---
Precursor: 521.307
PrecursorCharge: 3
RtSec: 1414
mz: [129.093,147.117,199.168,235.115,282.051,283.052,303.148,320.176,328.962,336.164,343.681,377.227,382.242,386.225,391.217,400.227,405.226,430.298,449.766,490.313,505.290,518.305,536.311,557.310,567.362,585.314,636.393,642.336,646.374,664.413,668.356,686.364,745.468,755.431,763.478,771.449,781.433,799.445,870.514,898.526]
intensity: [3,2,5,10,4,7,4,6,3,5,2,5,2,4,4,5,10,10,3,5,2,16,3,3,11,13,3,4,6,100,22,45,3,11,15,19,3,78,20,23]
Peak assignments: nothing assigned
ID: none found
Observed mass: 1560.899 Da

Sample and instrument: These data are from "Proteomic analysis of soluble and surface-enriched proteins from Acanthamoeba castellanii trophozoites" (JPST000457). Digestion of the proteins employed trypsin.